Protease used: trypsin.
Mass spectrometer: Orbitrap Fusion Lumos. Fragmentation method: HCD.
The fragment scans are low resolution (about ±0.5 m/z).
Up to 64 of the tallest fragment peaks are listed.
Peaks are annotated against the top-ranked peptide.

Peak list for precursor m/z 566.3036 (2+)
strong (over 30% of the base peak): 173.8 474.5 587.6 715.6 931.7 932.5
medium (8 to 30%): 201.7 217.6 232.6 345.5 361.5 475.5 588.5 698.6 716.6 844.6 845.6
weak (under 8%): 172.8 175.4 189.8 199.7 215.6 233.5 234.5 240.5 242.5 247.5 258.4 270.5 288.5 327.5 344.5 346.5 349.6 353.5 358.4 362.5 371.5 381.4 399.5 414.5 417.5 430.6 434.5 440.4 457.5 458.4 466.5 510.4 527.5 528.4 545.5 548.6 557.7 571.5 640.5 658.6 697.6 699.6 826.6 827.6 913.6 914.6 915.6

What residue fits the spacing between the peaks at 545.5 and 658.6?
The spacing comes out at 113.1. That corresponds to leucine or isoleucine (L/I), residue mass 113.1.

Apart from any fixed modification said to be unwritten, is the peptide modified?
Nope.

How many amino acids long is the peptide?
The peptide has 10 residues.

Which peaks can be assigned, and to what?
175.4 -> y1+, 361.5 -> y3+, 474.5 -> y4+, 587.6 -> y5+, 715.6 -> y6+, 844.6 -> y7+, 931.7 -> y8+, 288.5 -> b3+, 417.5 -> b4+, 545.5 -> b5+, 658.6 -> b6+, 697.6 -> y6-H2O+, 698.6 -> y6-NH3+, 826.6 -> y7-H2O+, 913.6 -> y8-H2O+, 914.6 -> y8-NH3+, 399.5 -> b4-H2O+, 527.5 -> b5-H2O+, 640.5 -> b6-H2O+, 557.7 -> prec-H2O++, 362.5 -> y3+ iso1, 475.5 -> y4+ iso1, 588.5 -> y5+ iso1, 699.6 -> y6-NH3+ iso1, 716.6 -> y6+ iso1, 845.6 -> y7+ iso1, 915.6 -> y8-NH3+ iso1

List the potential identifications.
- SISEQIIEGR, 99%

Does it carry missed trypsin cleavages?
Missed sites: 0.

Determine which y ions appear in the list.
y1, y3, y4, y5, y6, y7 and y8.